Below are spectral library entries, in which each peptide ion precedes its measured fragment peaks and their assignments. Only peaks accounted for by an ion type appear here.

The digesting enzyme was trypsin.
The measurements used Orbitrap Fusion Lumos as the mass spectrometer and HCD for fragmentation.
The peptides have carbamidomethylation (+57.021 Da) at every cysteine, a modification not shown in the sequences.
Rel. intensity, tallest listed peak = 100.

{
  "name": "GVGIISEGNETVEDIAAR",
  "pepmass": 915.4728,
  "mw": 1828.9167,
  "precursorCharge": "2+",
  "peaks": {"129.103": [20, "a2"], "143.118": [41, "internal-GI-28"], "157.097": [8, "b2"], "158.093": [7, "y1-17"], "171.113": [7, "internal-GI"], "173.129": [7, "internal-IS-28"], "175.119": [27, "y1"], "199.181": [15, "internal-II-28"], "201.124": [14, "internal-IS"], "214.119": [45, "b3"], "216.098": [11, "internal-NE-28"], "217.082": [7, "internal-SE"], "227.176": [18, "internal-II"], "229.119": [7, "internal-VE"], "244.093": [8, "internal-NE"], "299.208": [48, "a4"], "317.193": [13, "y3"], "327.203": [32, "b4"], "430.278": [42, "y4"], "545.307": [13, "y5"], "674.349": [16, "y6"], "773.410": [12, "y7"], "874.464": [24, "y8"], "1003.507": [10, "y9"], "1117.552": [12, "y10"], "1157.547": [8, "y11-17"], "1174.571": [60, "y11"], "1303.614": [23, "y12"], "1373.625": [9, "y13-17"], "1390.646": [100, "y13"], "1486.714": [7, "y14-17"], "1503.730": [51, "y14"]}
}
Confidence in the match: near certain, 99%

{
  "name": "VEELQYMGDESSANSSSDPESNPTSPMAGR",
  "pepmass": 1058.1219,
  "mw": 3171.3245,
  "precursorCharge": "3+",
  "peaks": {"136.076": [16, "immonium Y"], "175.119": [20, "y1"], "201.124": [11, "a2"], "229.119": [22, "b2"], "232.141": [15, "y2"], "303.179": [9, "y3"], "314.136": [9, "internal-PES"], "358.162": [26, "b3"], "428.179": [10, "internal-PESN"], "471.247": [10, "b4"], "531.272": [63, "y5"], "599.305": [9, "b5"], "618.303": [29, "y6"], "719.353": [13, "y7"], "762.368": [10, "b6"], "816.405": [100, "y8"], "930.447": [27, "y9"], "1017.483": [31, "y10"], "1226.556": [11, "y12-17"], "1243.575": [72, "y12"], "1358.614": [9, "y13"]}
}
Confidence in the match: near certain, 99%